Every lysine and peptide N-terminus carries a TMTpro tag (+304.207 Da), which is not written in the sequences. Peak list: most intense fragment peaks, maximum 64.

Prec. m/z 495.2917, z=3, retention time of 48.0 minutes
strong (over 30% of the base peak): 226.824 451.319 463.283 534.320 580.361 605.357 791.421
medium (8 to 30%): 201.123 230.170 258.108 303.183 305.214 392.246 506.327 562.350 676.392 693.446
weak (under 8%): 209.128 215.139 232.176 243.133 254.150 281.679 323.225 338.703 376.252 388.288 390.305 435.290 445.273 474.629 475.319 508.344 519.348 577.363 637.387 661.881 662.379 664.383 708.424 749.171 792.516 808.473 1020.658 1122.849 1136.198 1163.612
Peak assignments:
y(1): 451.319
y(2): 580.361
y(3): 693.446
y(4): 808.473
b(1): 392.246
b(2): 463.283
b(3): 534.320
b(4): 605.357
b(5): 676.392
b(6): 791.421
y(2)-H2O: 562.350
y(2)-H2O^2: 281.679
b(2)-H2O: 445.273
a(2): 435.290
a(3): 506.327
a(4): 577.363
internal IE-CO: 215.139
internal IE: 243.133
internal AAD: 258.108
tag ion: 305.214
Sequence: SAAAADIEK
Conf.: 99%
Molecular formula: C52[13C]14H112N12[15N]4O21; Calculated mass: 1482.8539 Da; Error: -0.4 ppm; Matched intensity: 81%; Bond coverage: 8 of 8; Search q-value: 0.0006; From protein: HAS ABC exporter outer membrane component (has, Q6MKZ8); Order taken from the database: none

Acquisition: In terms of species, the sample is from Bdellovibrio bacteriovorus HD100. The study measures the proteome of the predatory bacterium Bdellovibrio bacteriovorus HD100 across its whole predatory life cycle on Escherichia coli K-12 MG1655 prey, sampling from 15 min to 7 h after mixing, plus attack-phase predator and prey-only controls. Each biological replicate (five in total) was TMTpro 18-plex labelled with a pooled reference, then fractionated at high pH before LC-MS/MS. Conditions of this sample: strain: HD100 and K-12 MG1655; material: cell pellet; genotype: wild type; medium: Ca/HEPES buffer. enzyme=trypsin. Instrument for these spectra: Orbitrap Fusion Lumos.